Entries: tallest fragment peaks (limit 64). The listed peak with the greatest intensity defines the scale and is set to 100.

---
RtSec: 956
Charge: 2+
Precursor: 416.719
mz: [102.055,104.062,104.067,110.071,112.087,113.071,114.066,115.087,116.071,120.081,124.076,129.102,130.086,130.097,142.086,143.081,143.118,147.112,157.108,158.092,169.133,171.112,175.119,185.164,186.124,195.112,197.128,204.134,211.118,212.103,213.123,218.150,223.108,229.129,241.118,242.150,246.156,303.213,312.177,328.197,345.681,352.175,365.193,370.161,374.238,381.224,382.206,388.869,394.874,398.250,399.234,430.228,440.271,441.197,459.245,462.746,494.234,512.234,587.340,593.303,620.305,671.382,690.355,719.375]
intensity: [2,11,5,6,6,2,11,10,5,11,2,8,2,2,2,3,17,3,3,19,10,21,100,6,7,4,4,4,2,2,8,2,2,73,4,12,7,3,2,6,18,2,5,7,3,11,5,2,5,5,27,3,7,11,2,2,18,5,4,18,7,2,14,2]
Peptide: AAPVEW[Trp->Kynurenin]R [strong]
Explained intensity: 36%
Taxon: Homo sapiens
Precursor neutral mass: 831.423 Da
What each peak is: [(102.055, "imm. E"), (112.087, "imm. R-17"), (115.087, "a2"), (143.081, "b2"), (157.108, "y1-18"), (158.092, "y1-17"), (175.119, "y1"), (345.681, "y5^2"), (365.193, "y2"), (494.234, "y3"), (593.303, "y4"), (690.355, "y5")]

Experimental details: Sample species: Homo sapiens. Recorded for this sample: material: right atrium biopsy; clinical group: mitral valve regurgitation; fraction: 2. Digestion protease: trypsin. Fragment spectra were generated by HCD and measured on Q Exactive.